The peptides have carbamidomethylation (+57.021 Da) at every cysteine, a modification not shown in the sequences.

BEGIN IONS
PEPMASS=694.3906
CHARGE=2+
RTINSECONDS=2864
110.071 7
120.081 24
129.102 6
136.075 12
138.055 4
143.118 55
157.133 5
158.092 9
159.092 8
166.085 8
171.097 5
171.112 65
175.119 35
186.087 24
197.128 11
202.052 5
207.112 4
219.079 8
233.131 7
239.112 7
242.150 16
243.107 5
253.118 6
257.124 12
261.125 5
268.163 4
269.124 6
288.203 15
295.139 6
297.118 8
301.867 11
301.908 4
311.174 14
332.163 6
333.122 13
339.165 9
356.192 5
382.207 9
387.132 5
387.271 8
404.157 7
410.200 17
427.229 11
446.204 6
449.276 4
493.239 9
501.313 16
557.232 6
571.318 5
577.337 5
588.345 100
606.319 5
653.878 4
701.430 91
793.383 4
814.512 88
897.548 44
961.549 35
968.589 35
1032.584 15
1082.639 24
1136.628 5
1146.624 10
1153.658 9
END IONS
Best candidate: GLANAM(+15.99)LISNVIR
Est. probability: 0.99
Close rivals: n/a
Elemental formula: C59H106N18O18S
Calculated mass: 1386.7653 Da
Precursor error: +1.0 ppm
Explained intensity: 75%
Cleavages seen: 11 of 12
Measured neutral mass: 1386.767 Da
Specificity: one end was not made by the enzyme
Residues whose order the peaks leave open: G1-L2
Matched peaks:
- y1, 175.119
- y2, 288.203
- y3, 387.271
- y4, 501.313
- y5, 588.345
- y6, 701.430
- y7, 814.512
- y8, 961.549
- y9, 1032.584
- y10, 1146.624
- b2, 171.112
- b3, 242.150
- b4, 356.192
- b5, 427.229
- y1-NH3, 158.092
- y5-NH3, 571.318
- y8-CH4SO, 897.548
- y9-CH4SO, 968.589
- b4-NH3, 339.165
- b5-NH3, 410.200
- b6-NH3, 557.232
- a2, 143.118
- int(AN), 186.087
- int(AM(+15.99)), 219.079
- int(M(+15.99)L-CO), 233.131
- int(ANA), 257.124
- int(M(+15.99)L), 261.125
- int(AM(+15.99)L), 332.163
- int(NAM(+15.99)), 333.122
- int(ANAM(+15.99)), 404.157
- int(NAM(+15.99)L), 446.204

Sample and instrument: Proteins were proteolysed with trypsin. The spectra come from Q Exactive, and fragmentation was by HCD.